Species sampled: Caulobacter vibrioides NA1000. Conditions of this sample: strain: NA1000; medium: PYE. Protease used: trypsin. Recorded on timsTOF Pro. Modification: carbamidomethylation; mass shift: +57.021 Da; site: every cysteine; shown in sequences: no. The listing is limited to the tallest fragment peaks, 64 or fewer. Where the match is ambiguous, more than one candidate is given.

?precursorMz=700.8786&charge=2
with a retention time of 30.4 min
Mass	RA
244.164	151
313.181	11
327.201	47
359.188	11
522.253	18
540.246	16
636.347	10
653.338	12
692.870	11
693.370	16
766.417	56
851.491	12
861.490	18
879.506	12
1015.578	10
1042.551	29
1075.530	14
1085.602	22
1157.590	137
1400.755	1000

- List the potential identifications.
  RPNGDLLIYDPK [confident, 99%]

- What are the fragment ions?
  244.16 y2+
359.19 y3+
522.25 y4+
540.25 b5+
653.34 b6+
766.42 b7+
861.49 b8-H2O+
879.51 b8+
1042.55 b9+
1157.59 b10+
1400.76 p+

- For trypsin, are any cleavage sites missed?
  It has none.

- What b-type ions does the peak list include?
  b5, b6, b7, b8, b9 and b10.